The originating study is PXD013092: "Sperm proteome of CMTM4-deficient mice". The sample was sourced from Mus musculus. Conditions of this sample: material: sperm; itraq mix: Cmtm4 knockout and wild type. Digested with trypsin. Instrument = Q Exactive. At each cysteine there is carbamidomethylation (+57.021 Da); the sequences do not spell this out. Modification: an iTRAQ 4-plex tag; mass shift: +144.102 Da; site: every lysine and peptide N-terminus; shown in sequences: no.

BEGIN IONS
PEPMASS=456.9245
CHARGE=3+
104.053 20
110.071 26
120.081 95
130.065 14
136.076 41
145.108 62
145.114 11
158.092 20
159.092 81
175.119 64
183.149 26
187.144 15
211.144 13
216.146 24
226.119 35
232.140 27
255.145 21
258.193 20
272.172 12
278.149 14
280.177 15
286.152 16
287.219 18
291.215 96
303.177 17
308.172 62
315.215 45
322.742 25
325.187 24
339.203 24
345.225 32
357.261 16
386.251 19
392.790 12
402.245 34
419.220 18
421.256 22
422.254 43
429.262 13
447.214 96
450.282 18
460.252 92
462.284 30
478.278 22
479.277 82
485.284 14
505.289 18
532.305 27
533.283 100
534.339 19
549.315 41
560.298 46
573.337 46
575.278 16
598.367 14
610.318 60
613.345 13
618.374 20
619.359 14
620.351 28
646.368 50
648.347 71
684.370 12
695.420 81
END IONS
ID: YPQLIMGMK - high
Matched intensity: 31%
Bond coverage: 7 of 8
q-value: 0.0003
Protein's organism: Mus musculus
Order not fixed by the main ion series: P2-Q3
Annotation: 104.053 is immonium M, 136.076 is immonium Y, 145.108 is whole tag, 280.177 is a(1), 291.215 is y(1), 308.172 is b(1), 339.203 is internal-PQL, 422.254 is y(2), 479.277 is y(3), 505.289 is a(3), 533.283 is b(3), 610.318 is y(4), 618.374 is a(4), 646.368 is b(4)